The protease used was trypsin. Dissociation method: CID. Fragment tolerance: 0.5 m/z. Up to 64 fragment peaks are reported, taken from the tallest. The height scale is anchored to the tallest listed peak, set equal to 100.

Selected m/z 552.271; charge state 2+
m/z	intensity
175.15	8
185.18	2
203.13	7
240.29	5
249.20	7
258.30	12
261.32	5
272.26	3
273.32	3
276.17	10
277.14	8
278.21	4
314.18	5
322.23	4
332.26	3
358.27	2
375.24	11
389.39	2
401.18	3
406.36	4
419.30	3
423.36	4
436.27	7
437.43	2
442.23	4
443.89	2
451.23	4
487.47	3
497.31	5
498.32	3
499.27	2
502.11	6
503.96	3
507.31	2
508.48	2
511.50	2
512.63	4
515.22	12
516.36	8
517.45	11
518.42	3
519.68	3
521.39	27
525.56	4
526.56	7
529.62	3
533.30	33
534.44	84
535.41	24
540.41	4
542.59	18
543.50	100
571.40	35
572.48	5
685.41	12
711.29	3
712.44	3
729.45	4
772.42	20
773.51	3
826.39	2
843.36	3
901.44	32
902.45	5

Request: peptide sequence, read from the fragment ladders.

The neutral mass of the precursor (m/z 552.271, 2+) is 1102.527 Da.

y ladder from the C-terminus, baseline water + proton = 19.018:
y2 261.32: +242.30 = a gap that may be E + L/I, or K/Q + N (this step gives no order)
y3 375.24: +113.92 = N
y5 571.40: +196.16 = a gap that may be P + V (this step gives no order)
y6 685.41: +114.01 = N
y7 772.42: +87.01 = S
y8 901.44: +129.02 = E
The gap from the last y ion to the whole peptide (MH+) is 202.09, which corresponds to a gap that may be A + M, or C + V, or D + S, or T + T (this step gives no order)

Stepping through the b ions from the N-terminus, beginning from a proton (1.007):
b2 203.13: +202.12 = a gap that may be A + M, or C + V, or D + S, or T + T (this step gives no order)
b3 332.26: +129.13 = E
b4 419.30: +87.04 = S
b5 533.30: +114.00 = N
b7 729.45: +196.15 = a gap that may be P + V (this step gives no order)
b8 843.36: +113.91 = N
MH+ - H2O - last b ion: 242.16 = a gap that may be E + L/I, or K/Q + N (this step gives no order)

Result: (202.12 Da)ESN(196.15 Da)N(242.30 Da), incomplete where a mass is shown.

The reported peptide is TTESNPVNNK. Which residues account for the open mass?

TT weighs 202.095, for the gap of 202.12.
PV weighs 196.121, for the gap of 196.15.
NK weighs 242.138, for the gap of 242.30.
Peptide mass: 1102.525 Da (calculated).

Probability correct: 0.99
Peak labels:
- 261.32: y2
- 375.24: y3
- 571.40: y5
- 685.41: y6
- 772.42: y7
- 901.44: y8
- 203.13: b2
- 332.26: b3
- 419.30: b4
- 533.30: b5
- 729.45: b7
- 843.36: b8
- 358.27: y3-NH3
- 185.18: b2-H2O
- 314.18: b3-H2O
- 401.18: b4-H2O
- 515.22: b5-H2O
- 711.29: b7-H2O
- 826.39: b8-NH3
- 175.15: a2
- 543.50: precursor-H2O 2+
- 572.48: y5 13C
- 773.51: y7 13C
- 902.45: y8 13C